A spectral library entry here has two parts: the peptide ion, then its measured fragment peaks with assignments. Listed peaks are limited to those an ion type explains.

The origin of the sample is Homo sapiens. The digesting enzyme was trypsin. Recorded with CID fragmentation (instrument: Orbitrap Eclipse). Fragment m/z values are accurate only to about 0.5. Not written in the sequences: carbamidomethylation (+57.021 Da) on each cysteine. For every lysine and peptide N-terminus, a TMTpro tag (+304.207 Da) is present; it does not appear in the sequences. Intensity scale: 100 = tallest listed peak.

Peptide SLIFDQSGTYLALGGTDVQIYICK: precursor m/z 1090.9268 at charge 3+
451.3 13 y1
611.3 34 y2
618.3 11 b3
724.4 26 y3
765.5 31 b4
792.0 10 b12-H2O(2+)
801.1 35 b12(2+)
857.6 18 b13(2+)
886.1 20 b14(2+)
887.4 60 y4
888.5 21 y4 iso1
1000.6 22 y5
1008.5 14 b6
1013.6 9 b17-H2O(2+)
1022.8 10 b17(2+)
1051.0 14 y16-H2O(2+)
1127.3 12 b19-H2O(2+)
1128.6 26 y6
1129.8 13 y6 iso1
1192.8 100 b20(2+)
1196.4 28 y19(2+)
1253.7 9 b9 or y20(2+)
1265.3 13 b21-H2O(2+)
1274.4 24 b21(2+)
1321.8 12 b22-H2O(2+)
1330.8 22 b22(2+)
1342.7 12 y8
1410.8 9 b23(2+)
1500.7 11 y10
1529.8 11 b11
1557.8 12 y11
1558.7 11 y11 iso1
1600.8 11 b12
1713.9 22 b13
1715.0 13 b13 iso1
Confidence: almost certain, 99%